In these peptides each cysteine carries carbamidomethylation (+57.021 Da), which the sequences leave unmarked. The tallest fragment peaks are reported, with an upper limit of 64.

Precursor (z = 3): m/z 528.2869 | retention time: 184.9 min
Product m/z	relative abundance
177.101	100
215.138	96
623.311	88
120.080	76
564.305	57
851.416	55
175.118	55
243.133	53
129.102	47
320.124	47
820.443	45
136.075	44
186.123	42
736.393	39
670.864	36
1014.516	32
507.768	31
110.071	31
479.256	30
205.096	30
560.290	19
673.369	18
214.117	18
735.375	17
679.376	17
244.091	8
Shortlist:
- IENVLGHFLHFTR, probability 0.99
Mods: none; Elemental formula: C74H111N21O18; Monoisotopic mass: 1581.8416 Da; Mass error: -1.7 ppm; Cleavages seen: 9 of 12; Taxon: Pseudomonas putida; Stretches of unproven order: N3-V4, H10-T12
Ions assigned:
* 110.07 = Imm-H
* 120.08 = Imm-F
* 175.12 = y1
* 186.12 = int. NV-28
* 214.12 = int. NV
* 215.14 = a2
* 243.13 = b2
* 244.09 = int. EN
* 479.26 = y7(2+)
* 507.77 = y8(2+)
* 560.29 = y4
* 564.31 = y9(2+)
* 670.86 = y11(2+)
* 673.37 = y5
* 735.38 = y12(2+)
* 820.44 = y6
* 1014.52 = y8

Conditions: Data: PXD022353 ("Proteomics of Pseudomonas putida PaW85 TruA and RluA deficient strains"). Sample organism: Pseudomonas putida KT2440. Sample conditions: strain: PaW85 (KT2440 isogenic); material: whole cells; genotype: rluA deletion; medium: M9 glucose + casamino acids; time: mid-log phase. Digestion protease: trypsin. Spectra were acquired on LTQ Orbitrap XL.